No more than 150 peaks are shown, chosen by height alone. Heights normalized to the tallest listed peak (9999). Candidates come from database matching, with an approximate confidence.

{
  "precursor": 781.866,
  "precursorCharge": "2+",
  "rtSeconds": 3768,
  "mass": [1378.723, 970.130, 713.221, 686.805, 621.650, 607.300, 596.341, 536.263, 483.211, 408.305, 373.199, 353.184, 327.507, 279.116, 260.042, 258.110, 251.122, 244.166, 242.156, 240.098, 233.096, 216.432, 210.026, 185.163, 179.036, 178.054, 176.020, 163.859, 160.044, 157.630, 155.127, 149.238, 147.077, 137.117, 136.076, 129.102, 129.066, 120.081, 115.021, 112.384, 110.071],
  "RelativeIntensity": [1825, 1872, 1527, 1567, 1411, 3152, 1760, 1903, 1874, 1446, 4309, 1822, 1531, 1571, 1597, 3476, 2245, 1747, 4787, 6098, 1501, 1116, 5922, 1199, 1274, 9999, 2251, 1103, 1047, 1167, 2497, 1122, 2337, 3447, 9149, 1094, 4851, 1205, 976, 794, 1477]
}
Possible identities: {"EQLDNQLDAYMSK[Label:13C(6)15N(2)]": "secure"}
Molecular formula: C59[13C]6H103N15[15N]2O25S
Calculated mass: 1561.7174 Da
Intensity explained: 39%
Backbone bonds with an ion: 6 of 12
Precursor neutral mass: 1561.717 Da
Explained peaks:
136.076,imm Y
137.117,y1-H2O
155.127,y1
240.098,b2-H2O
242.156,y2
258.110,b2
353.184,b3-H2O
373.199,y3
536.263,y4
607.300,y5

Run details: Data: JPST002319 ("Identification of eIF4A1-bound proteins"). The sample material stems from Homo sapiens. The sample: strain: HEK293; material: cells; extract: streptavidin pulldown; silac mix: light naive cells vs heavy SBP-tagged eIF4A1-expressing cells. Digest: trypsin. Note that the instrument was Q Exactive.